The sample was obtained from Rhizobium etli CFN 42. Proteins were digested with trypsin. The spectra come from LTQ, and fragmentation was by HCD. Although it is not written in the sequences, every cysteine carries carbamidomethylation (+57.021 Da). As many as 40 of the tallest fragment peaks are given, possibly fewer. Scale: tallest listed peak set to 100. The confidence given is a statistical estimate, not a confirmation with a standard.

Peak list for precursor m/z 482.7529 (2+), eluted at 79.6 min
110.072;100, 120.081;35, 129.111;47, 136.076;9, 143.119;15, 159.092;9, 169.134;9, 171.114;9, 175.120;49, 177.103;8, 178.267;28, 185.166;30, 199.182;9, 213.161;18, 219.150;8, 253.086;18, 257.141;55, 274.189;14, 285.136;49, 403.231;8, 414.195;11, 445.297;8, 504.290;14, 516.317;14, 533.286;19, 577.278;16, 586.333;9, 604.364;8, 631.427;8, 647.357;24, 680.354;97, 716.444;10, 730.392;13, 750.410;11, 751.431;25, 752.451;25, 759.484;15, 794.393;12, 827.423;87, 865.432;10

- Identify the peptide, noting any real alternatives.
  VAM(ox)MLEVR, 0.95

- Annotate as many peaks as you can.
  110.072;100 [unassigned], 120.081;35 [unassigned], 129.111;47 [unassigned], 136.076;9 [unassigned], 143.119;15 [a2], 159.092;9 [unassigned], 169.134;9 [unassigned], 171.114;9 [b2], 175.120;49 [y1], 177.103;8 [unassigned], 178.267;28 [unassigned], 185.166;30 [unassigned], 199.182;9 [unassigned], 213.161;18 [unassigned], 219.150;8 [unassigned], 253.086;18 [unassigned], 257.141;55 [unassigned], 274.189;14 [y2], 285.136;49 [unassigned], 403.231;8 [y3], 414.195;11 [unassigned], 445.297;8 [unassigned], 504.290;14 [unassigned], 516.317;14 [y4], 533.286;19 [unassigned], 577.278;16 [unassigned], 586.333;9 [unassigned], 604.364;8 [unassigned], 631.427;8 [unassigned], 647.357;24 [y5], 680.354;97 [unassigned], 716.444;10 [unassigned], 730.392;13 [y6-CH4SO], 750.410;11 [unassigned], 751.431;25 [unassigned], 752.451;25 [unassigned], 759.484;15 [unassigned], 794.393;12 [y6], 827.423;87 [unassigned], 865.432;10 [y7]

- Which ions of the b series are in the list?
  b2.

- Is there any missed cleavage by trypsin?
  Missed sites: 0.

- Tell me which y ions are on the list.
  y1, y2, y3, y4, y5, y6 and y7.